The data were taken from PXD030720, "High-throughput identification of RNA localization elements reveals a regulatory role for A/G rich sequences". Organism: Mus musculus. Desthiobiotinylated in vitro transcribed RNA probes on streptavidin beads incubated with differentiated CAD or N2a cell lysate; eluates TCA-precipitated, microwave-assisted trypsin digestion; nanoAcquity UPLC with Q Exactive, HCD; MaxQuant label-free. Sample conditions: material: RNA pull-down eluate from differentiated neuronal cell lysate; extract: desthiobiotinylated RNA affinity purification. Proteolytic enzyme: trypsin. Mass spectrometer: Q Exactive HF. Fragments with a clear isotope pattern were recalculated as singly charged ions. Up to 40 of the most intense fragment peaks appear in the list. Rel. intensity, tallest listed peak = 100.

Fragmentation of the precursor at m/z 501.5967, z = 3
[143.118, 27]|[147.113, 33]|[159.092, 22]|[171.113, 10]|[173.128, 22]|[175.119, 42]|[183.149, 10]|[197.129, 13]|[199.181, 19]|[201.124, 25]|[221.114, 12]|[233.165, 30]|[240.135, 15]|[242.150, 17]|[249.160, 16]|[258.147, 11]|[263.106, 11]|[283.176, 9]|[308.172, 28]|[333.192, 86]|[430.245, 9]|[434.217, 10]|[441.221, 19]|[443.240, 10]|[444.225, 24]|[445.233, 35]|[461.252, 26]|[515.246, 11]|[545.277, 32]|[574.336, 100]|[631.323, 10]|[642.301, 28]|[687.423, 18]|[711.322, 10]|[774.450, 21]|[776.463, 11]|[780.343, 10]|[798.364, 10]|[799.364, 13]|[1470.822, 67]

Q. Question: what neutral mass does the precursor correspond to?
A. Using (m/z − 1.00728) × 3, the mass is 1501.768 Da.

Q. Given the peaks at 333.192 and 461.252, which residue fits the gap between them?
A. Difference 128.060, in line with glutamine (Q) (residue mass 128.059).

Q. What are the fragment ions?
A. a2 = 143.12 | y1 = 147.11 | imm W = 159.09 | b2 = 171.11 | internal SL-CO = 173.13 | internal SL = 201.12 | internal LQ = 242.15 | b3 = 308.17 | y2 = 333.19 | y3-H2O = 443.24 | y3-NH3 = 444.23 | y3 = 461.25 | y4 = 574.34 | b6 = 642.30 | y5 = 687.42 | b7-H2O = 711.32 | y6 = 774.45

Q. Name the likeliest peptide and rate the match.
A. AVHYNGSSLLQWK
Estimated confidence: secure

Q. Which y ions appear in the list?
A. y1, y2, y3, y4, y5 and y6.

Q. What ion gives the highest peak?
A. The ion observed at m/z 574.336 is y4. It represents the last 4 residues (LQWK), charge 1+.

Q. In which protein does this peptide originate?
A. HECT domain E3 ubiquitin protein ligase 4 (Hectd4, E9Q2E4), residues 2467 to 2479.

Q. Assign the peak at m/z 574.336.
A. For m/z 574.336, the assignment is y4: the last 4 residues (LQWK), charge 1+.